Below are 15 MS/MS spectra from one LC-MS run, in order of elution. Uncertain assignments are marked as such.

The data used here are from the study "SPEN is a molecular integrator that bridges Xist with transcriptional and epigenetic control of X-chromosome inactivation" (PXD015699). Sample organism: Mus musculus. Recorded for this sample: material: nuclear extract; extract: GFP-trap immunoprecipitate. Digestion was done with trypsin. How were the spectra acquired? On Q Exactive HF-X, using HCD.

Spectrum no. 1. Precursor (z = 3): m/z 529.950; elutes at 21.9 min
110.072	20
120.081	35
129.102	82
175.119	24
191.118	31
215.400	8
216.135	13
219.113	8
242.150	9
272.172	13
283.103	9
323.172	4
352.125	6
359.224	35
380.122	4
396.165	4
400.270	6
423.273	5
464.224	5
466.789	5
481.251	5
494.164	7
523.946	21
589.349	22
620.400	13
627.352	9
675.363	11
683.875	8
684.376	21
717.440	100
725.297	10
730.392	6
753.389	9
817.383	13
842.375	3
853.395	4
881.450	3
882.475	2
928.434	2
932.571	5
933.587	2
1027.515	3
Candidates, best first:
  QGNNNQSKPGFLRK (90%)
Modified residues: none | Source protein: RNA-binding protein 27 (Rbm27, Q5SFM8) | Residues: 581-594 | Order taken from the database: G2-Q6, P9-K14
Assignments: imm. F at 120.081 | y1-H2O at 129.102 | b3-NH3 at 283.103 | y6^2 at 359.224 | b4-H2O at 396.165 | y7^2 at 423.273 | y8^2 at 466.789 | p-H2O^3 at 523.946 | y6 at 717.440 | b7-H2O at 725.297 | y13^2 at 730.392 | b8-H2O at 853.395 | y8 at 932.571

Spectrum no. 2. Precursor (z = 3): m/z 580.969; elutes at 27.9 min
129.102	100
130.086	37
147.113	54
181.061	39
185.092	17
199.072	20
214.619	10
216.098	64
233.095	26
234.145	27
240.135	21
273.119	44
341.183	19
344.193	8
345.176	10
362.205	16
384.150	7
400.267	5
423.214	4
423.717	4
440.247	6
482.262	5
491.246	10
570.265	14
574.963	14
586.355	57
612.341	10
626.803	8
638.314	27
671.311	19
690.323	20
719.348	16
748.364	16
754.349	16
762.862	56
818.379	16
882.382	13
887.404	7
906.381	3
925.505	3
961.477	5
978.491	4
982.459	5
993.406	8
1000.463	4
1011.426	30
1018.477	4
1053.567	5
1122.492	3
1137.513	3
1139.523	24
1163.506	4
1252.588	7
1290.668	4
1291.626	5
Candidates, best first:
  EMEKGLGATTHPTAAVK (99%)
Modified residues: none | Source protein: Hexokinase-2 (Hk2, O08528) | Residues: 46-62 | Order taken from the database: E1-K4, G5-L6, G7-A8, T13-A15
Assignments: y1-H2O at 129.102 | y1-NH3 at 130.086 | y1 at 147.113 | a2 at 233.095 | PTAA internal at 341.183 | PTAAV internal at 440.247 | p-H2O^3 at 574.963 | y6 at 586.355 | y13^2 at 612.341 | b12^2 at 626.803 | b6-NH3 at 671.311 | b15^2 at 748.364 | y9 at 925.505 | b10 at 1018.477 | y11 at 1053.567 | b12 at 1252.588
Probable co-eluting peptide: SQSGQIKEEDFEQSK (3+, m/z 580.61): b2 at 216.098 | y2 at 234.145 | y3 at 362.205 | y4 at 491.246 | y5 at 638.314 | y7 at 882.382 | y8 at 1011.426 | y9 at 1139.523

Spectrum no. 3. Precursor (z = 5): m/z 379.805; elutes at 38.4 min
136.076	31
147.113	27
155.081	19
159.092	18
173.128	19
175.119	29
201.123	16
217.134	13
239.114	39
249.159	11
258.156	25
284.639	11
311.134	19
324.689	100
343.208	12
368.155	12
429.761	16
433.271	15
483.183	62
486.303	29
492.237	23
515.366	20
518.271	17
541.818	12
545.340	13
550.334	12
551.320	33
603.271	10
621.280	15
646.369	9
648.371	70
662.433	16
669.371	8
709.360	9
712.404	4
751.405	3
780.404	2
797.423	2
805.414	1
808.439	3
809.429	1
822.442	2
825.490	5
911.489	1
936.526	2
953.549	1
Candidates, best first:
  THEDIEAQIREIQGKK (90%)
Modified residues: none | Source protein: Splicing factor 3B subunit 1 (Sf3b1, Q99NB9) | Residues: 7-22 | Order taken from the database: T1-H2, I5-A7, R10-K15
Assignments: y1 at 147.113 | b2 at 239.114 | b3 at 368.155 | y7^2 at 429.761 | b4 at 483.183 | y8^2 at 486.303 | y9-NH3^2 at 541.818 | y9^2 at 550.334 | b12-H2O^2 at 709.360

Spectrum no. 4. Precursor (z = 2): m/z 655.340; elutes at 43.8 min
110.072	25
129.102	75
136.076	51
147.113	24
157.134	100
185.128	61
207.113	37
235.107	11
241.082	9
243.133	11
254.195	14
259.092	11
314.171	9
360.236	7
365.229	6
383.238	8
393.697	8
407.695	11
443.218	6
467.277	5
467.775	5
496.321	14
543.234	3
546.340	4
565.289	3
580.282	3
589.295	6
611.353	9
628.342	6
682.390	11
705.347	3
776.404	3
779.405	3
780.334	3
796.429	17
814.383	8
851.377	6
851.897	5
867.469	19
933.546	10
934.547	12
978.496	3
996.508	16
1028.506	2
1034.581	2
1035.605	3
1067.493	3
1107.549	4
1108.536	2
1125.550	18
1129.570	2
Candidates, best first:
  ALEEKYGEKSR (90%)
Modified residues: none | Source protein: Ciliary microtubule inner protein 4 (Cimip4, Q9D9J2) | Residues: 252-262 | Order taken from the database: A1-L2, K5-R11
Assignments: imm. Y at 136.076 | a2 at 157.134 | b2 at 185.128 | EE-H2O internal at 241.082 | LE internal at 243.133 | EE internal at 259.092 | b3 at 314.171 | b4 at 443.218 | y7 at 867.469 | y8-H2O at 978.496 | y8 at 996.508 | y9-H2O at 1107.549 | y9-NH3 at 1108.536 | y9 at 1125.550

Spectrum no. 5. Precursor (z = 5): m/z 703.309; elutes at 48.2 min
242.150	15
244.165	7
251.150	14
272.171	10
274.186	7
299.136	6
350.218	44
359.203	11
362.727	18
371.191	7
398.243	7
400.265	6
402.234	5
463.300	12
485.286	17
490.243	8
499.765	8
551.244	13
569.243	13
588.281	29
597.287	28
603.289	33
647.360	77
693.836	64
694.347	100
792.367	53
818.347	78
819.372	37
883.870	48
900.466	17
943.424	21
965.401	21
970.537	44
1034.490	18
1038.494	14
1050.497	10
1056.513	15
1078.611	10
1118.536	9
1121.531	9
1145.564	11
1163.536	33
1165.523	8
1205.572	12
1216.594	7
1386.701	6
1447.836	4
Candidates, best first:
  KFVEGVDSDYHDENMYYSQSSMFPHRSEK (60%)
Assignments: y10^2 at 603.289 | y13^2 at 792.367 | b14^2 at 818.347 | b15^2 at 883.870 | y7 at 900.466 | b16^2 at 965.401 | y9 at 1118.536 | y10 at 1205.572

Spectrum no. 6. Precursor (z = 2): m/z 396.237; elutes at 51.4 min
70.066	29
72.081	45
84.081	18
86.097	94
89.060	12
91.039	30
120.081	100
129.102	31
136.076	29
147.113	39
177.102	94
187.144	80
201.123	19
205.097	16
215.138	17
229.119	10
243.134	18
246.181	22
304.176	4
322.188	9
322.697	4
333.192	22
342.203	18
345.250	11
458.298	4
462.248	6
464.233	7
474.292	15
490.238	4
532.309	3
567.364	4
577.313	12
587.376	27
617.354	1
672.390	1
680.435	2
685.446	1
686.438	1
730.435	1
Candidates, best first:
  GFLEVVK (99%)
Modified residues: none | Source protein: E3 ubiquitin-protein ligase MIB2 (Mib2, Q8R516) | Residues: 558-564 | Order taken from the database: G1-F2
Assignments: imm. V at 72.081 | imm. K-NH3 at 84.081 | imm. L/I at 86.097 | imm. F at 120.081 | y1-H2O at 129.102 | y1 at 147.113 | a2 at 177.102 | EV-CO internal at 201.123 | b2 at 205.097 | LE-CO internal at 215.138 | EV internal at 229.119 | LE internal at 243.134 | y2 at 246.181 | LEV internal at 342.203 | y3 at 345.250 | y4 at 474.292 | y5 at 587.376

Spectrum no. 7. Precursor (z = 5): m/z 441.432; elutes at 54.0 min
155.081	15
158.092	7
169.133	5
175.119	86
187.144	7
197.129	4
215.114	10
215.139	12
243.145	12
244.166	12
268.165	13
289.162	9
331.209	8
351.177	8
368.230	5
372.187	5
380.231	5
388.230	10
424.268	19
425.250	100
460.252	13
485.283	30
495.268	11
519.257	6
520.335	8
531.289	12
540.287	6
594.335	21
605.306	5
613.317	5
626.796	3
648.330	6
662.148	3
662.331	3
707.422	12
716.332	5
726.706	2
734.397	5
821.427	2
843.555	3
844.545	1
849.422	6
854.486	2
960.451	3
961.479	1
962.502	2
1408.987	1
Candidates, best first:
  DGKAFEDGLRYPFIVNHPK (90%)
Modified residues: none | Source protein: Double-stranded RNA-specific adenosine deaminase (Adar, Q99MU3) | Residues: 1036-1054 | Order taken from the database: D1-A4, E6-Y11, N16-H17, P18-K19
Assignments: y2 at 244.166 | y5-NH3^2 at 289.162 | b4 at 372.187 | y4 at 495.268 | b5 at 519.257 | y5 at 594.335 | b11^2 at 626.796 | y6 at 707.422 | y7 at 854.486

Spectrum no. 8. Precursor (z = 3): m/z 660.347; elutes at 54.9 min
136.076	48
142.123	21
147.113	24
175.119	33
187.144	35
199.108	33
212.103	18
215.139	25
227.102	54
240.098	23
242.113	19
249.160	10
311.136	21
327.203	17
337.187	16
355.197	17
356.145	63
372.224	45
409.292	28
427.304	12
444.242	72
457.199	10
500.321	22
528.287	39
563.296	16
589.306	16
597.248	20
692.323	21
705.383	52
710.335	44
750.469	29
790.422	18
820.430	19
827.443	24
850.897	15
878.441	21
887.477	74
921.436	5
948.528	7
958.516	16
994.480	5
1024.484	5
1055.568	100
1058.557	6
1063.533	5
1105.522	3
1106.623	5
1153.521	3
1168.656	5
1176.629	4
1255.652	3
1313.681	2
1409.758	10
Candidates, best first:
  LTPEEPGSLPAPNLEMKR (99%)
Modified residues: none | Source protein: Kinesin-like protein KIF18B (Kif18b, Q6PFD6) | Residues: 627-644 | Order taken from the database: L1-T2, P3-E5, P6-S8, N13-L14, E15-K17
Assignments: y1 at 175.119 | a2 at 187.144 | b2 at 215.139 | PGS internal at 242.113 | PGSL internal at 355.197 | PEE internal at 356.145 | y7^2 at 444.242 | y9^2 at 528.287 | y4 at 563.296 | PEEPGS internal at 597.248 | y13^2 at 705.383 | y6 at 790.422 | y7 at 887.477 | y8 at 958.516 | y9 at 1055.568 | y10 at 1168.656 | y13 at 1409.758

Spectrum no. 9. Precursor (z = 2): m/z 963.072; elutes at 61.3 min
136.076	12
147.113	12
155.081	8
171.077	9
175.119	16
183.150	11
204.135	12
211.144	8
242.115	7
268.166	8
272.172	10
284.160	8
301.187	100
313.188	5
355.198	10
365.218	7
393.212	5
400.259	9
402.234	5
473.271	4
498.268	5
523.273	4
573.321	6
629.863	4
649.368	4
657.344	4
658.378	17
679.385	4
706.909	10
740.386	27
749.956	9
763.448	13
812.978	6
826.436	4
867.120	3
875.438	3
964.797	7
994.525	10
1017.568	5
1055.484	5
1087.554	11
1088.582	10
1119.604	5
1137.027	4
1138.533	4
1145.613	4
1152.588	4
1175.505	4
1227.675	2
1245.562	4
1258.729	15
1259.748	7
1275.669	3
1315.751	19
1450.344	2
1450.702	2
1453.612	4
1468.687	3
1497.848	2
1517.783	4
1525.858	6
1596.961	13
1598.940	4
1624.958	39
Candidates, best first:
  SPVAPARGPLAAGLGPLVPGK (98%)
Modified residues: none | Source protein: Transcription factor MafG (Mafg, O54790) | Residues: 124-144 | Order taken from the database: S1-V3, P5-R7, G8-G13
Assignments: y1 at 147.113 | GP internal at 155.081 | PL-CO internal at 183.150 | y2 at 204.135 | PL internal at 211.144 | PVA internal at 268.166 | b3 at 284.160 | y3 at 301.187 | LAAG internal at 313.188 | b4 at 355.198 | PVAP internal at 365.218 | y4 at 400.259 | b13^2 at 573.321 | b14^2 at 629.863 | b15-H2O^2 at 649.368 | b15^2 at 658.378 | b7 at 679.385 | b16^2 at 706.909 | b17^2 at 763.448 | b18^2 at 812.978 | b14 at 1258.729 | b15 at 1315.751 | a18 at 1596.961 | b18 at 1624.958

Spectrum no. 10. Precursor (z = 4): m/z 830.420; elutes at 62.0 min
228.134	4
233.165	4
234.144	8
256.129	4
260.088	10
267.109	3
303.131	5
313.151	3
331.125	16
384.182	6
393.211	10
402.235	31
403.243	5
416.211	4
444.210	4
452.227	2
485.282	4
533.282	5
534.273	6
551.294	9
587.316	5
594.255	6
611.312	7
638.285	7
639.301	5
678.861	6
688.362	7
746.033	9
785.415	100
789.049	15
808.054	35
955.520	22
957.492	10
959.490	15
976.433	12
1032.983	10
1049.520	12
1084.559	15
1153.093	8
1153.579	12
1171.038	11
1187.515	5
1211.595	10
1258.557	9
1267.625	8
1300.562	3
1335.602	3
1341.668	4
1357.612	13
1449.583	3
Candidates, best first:
  SDGAIGHYSGGGQAVKEWLLAHEGIPTGQPASK (90%)
Modified residues: none | Source protein: Methylated-DNA--protein-cysteine methyltransferase (Mgmt, P26187) | Residues: 155-187 | Order taken from the database: S1-G3, G6-H7, Y8-Q13, A14-V15, K16-A21, G24-I25, G28-Q29, P30-A31, S32-K33
Assignments: y2 at 234.144 | PTG internal at 256.129 | b3 at 260.088 | HE internal at 267.109 | a4 at 303.131 | b4 at 331.125 | y8^2 at 393.211 | y4 at 402.235 | a5 at 416.211 | b5 at 444.210 | y11-NH3^2 at 534.273 | y6 at 587.316 | b13^2 at 594.255 | y12^2 at 611.312 | b7 at 638.285 | y7 at 688.362 | y8 at 785.415 | y10 at 955.520 | b21^2 at 1049.520 | y11 at 1084.559 | b13 at 1187.515 | b25^2 at 1267.625 | b15 at 1357.612

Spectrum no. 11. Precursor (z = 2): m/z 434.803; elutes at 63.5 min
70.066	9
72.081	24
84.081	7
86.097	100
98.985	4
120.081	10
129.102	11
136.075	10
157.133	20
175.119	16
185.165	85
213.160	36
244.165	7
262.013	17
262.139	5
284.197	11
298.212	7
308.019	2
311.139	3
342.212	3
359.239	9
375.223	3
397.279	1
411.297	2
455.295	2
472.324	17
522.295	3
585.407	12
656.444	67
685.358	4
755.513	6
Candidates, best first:
  LVALLLAR (99%)
Modified residues: none | Source protein: A-kinase anchoring protein 17A (Akap17a, A0AAA9WW07) | Residues: 494-501 | Order taken from the database: L6-A7
Assignments: imm. V at 72.081 | imm. L/I at 86.097 | y1 at 175.119 | a2 at 185.165 | b2 at 213.160 | b3 at 284.197 | ALL internal at 298.212 | y3-NH3 at 342.212 | y3 at 359.239 | b4 at 397.279 | ALLL internal at 411.297 | y4-NH3 at 455.295 | y4 at 472.324 | y5 at 585.407 | y6 at 656.444 | y7 at 755.513

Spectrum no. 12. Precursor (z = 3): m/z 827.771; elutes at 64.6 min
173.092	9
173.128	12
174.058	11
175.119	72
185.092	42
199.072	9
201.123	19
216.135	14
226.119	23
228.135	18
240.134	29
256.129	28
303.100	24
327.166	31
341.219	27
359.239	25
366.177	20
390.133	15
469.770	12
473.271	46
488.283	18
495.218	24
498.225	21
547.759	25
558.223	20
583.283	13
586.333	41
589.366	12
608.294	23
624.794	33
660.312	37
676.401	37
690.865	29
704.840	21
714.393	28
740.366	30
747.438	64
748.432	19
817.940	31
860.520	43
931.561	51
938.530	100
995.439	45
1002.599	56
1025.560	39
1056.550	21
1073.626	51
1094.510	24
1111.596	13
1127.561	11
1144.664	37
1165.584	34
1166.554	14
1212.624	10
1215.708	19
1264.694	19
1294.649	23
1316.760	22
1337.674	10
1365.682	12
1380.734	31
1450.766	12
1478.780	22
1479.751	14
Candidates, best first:
  VEHEISEGNVATAAAAALASAATKAK (99%)
Modified residues: none | Source protein: SWI/SNF complex subunit SMARCC1 (Smarcc1, P97496) | Residues: 856-881 | Order taken from the database: V1-H3, S6-N9, A21-K26
Assignments: AT internal at 173.092 | a2 at 201.123 | b3 at 366.177 | b4 at 495.218 | b9^2 at 498.225 | b10^2 at 547.759 | b11^2 at 583.283 | y6 at 589.366 | b5 at 608.294 | b12-H2O^2 at 624.794 | b13-H2O^2 at 660.312 | y7 at 676.401 | b14^2 at 704.840 | b15^2 at 740.366 | y8 at 747.438 | y9 at 860.520 | y10 at 931.561 | b9 at 995.439 | y11 at 1002.599 | y12 at 1073.626 | b10 at 1094.510 | y13 at 1144.664 | y14 at 1215.708 | y15 at 1316.760

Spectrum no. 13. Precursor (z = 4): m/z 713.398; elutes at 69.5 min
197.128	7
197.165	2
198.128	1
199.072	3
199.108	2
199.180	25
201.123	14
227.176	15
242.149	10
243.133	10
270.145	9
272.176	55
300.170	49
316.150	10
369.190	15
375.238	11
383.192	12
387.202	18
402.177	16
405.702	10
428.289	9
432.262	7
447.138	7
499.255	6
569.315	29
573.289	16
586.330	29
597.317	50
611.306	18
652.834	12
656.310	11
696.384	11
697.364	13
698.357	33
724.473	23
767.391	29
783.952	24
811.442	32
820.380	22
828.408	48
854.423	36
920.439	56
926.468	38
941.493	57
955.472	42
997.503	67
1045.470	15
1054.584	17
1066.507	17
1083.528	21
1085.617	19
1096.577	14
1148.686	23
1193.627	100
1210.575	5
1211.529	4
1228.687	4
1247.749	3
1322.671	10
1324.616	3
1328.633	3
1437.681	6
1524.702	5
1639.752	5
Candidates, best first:
  RNAAENM[+15.9949]LEILGFKVPQAQPAKPALK (90%)
Modified residues: oxidation on M7 | Source protein: Double-stranded RNA-binding protein Staufen homolog 1 (Stau1, Q9Z108) | Residues: 252-277 | Order taken from the database: R1-N6, L8-E9, I10-K14, P16-Q19, P20-K22, P23-K26
Assignments: b7^2 at 402.177 | y4 at 428.289 | b6 at 656.310 | y7 at 724.473 | b9 at 1045.470 | y11 at 1148.686 | y12 at 1247.749
Probable co-eluting peptide: KESDLPSAILQTSGVSEFTK (3+, m/z 713.04): b5 at 573.289 | y5 at 611.306 | y7 at 767.391 | b8 at 828.408 | y8 at 854.423 | b9 at 941.493 | y9 at 955.472 | b10 at 1054.584 | y10 at 1083.528

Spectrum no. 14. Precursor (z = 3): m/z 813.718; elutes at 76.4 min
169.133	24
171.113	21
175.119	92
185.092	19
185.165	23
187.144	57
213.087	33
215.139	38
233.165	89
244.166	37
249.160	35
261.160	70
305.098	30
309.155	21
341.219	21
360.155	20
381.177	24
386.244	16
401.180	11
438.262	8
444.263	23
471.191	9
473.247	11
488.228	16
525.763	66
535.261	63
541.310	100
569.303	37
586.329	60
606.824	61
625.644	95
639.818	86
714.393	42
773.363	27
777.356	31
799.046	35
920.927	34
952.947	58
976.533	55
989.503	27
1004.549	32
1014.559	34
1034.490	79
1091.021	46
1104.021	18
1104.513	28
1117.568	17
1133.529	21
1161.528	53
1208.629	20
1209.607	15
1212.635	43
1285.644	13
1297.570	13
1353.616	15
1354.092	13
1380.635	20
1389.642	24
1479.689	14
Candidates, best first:
  TNSFDVPREDLDRLMDACVSR (90%)
Modified residues: none | Source protein: Homeobox protein Rhox5 (Rhox5, P52651) | Residues: 139-159 | Order taken from the database: T1-D10, L11-D12, L14-D16, A17-S20
Assignments: y1 at 175.119 | RED internal at 401.180 | y9^2 at 525.763 | y5 at 535.261 | y11^2 at 639.818 | b13^2 at 773.363 | b16^2 at 952.947 | y19-NH3^2 at 1104.021 | a10 at 1133.529 | b10 at 1161.528 | b12 at 1389.642

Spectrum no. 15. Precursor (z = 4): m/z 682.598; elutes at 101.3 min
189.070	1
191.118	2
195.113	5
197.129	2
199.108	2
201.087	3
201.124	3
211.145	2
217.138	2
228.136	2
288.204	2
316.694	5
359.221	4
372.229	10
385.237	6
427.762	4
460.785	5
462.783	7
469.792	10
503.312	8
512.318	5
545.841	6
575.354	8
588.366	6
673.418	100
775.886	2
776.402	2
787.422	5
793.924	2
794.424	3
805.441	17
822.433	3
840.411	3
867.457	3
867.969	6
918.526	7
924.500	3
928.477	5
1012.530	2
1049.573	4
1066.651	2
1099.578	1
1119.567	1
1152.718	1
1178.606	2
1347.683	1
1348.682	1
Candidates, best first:
  VGAGDSQLKGVSTFMAEM[+15.9949]LETASILR (90%)
Modified residues: oxidation on M18 | Source protein: DNA mismatch repair protein Msh2 (Msh2, P43247) | Residues: 712-737 | Order taken from the database: V1-A3, G4-S12, T13-F14, M15-A16, M18-I24, L25-R26
Assignments: b3 at 228.136 | y2 at 288.204 | y9 at 1049.573 | b12 at 1099.578 | y10 at 1178.606 | b14 at 1347.683 | b14 iso1 at 1348.682